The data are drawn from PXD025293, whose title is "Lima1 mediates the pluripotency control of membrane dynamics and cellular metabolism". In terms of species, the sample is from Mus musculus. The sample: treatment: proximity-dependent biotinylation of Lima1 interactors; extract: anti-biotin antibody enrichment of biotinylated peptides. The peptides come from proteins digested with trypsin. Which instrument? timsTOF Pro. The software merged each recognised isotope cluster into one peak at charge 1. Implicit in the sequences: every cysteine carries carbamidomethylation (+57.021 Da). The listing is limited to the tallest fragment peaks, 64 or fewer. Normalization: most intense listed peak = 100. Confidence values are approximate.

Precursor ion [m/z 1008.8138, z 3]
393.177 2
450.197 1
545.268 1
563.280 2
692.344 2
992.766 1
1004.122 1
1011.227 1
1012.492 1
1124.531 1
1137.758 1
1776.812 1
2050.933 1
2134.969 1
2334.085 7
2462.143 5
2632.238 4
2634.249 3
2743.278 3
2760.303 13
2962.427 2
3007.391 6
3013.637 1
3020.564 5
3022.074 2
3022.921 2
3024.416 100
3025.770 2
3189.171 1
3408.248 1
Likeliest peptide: TYQGLQSLEEVCVYHSGVPIFHEGM(+15.99)K - 90%
Mass error: +1.3 ppm | Backbone bonds with an ion: 7 of 25 | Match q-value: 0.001 | Protein match: Cysteine and histidine-rich domain-containing protein 1 (Chordc1, Q9D1P4) | Measured neutral mass: 3023.420 Da | Residues the ladder does not order: T1-Y2, S7-V11, C12-V18, P19-K26
Peaks accounted for: 393.177 (b_3) | 450.197 (b_4) | 545.268 (b_5-H2O) | 563.280 (b_5) | 1776.812 (y_15) | 2050.933 (b_18) | 2334.085 (y_20) | 2462.143 (y_21) | 2632.238 (y_23) | 2743.278 (y_24-NH3) | 2760.303 (y_24) | 3024.416 (precursor)